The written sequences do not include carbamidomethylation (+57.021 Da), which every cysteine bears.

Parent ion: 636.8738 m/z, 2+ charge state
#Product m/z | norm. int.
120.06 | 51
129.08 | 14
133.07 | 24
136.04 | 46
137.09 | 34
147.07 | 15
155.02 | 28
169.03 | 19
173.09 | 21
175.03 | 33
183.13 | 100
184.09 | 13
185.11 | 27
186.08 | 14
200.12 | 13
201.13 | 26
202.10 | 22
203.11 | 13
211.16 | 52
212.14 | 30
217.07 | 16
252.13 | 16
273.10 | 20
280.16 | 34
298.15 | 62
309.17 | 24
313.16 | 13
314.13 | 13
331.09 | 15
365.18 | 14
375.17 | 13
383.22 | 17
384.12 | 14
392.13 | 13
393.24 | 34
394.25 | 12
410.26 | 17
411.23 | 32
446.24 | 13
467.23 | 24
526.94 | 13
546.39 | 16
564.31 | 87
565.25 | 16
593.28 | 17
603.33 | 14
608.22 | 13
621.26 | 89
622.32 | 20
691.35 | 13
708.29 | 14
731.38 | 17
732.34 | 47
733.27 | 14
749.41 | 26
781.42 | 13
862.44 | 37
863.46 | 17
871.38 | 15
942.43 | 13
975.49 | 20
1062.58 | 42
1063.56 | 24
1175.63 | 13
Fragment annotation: 155.02 (y1), 183.13 (a2), 211.16 (b2), 212.14 (y2), 280.16 (b3-18), 298.15 (b3), 313.16 (y3), 375.17 (y8^2), 383.22 (a4), 393.24 (b4-18), 394.25 (b4-18 iso1), 411.23 (b4), 467.23 (y5), 564.31 (y6), 565.25 (y6 iso1), 603.33 (y7-18), 621.26 (y7), 622.32 (y7 iso1), 691.35 (b7-18), 731.38 (y8-18), 732.34 (y8-17), 733.27 (y8-17 iso1), 749.41 (y8), 862.44 (y9), 863.46 (y9 iso1), 942.43 (b10-18), 975.49 (y10), 1062.58 (y11), 1063.56 (y11 iso1), 1175.63 (y12)
Proposed peptide: PLSLIQGPPGTGK[+8.0142] (98%)
Modifications: a heavy SILAC label on K13; Molecular formula: C51[13C]6H97N13[15N]2O17; Calculated mass: 1271.7329 Da; Mass error: +0.1 ppm; Explained intensity: 59%; Backbone bonds with an ion: 11 of 12; Species: Homo sapiens; Measured neutral mass: 1271.733 Da; Order taken from the database: P9-G10

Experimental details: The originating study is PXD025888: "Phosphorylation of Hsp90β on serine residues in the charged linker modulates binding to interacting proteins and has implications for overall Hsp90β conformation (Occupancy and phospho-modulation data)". The sample was obtained from Homo sapiens. Data acquired on Orbitrap Fusion. Fragment m/z values are accurate only to about 0.5.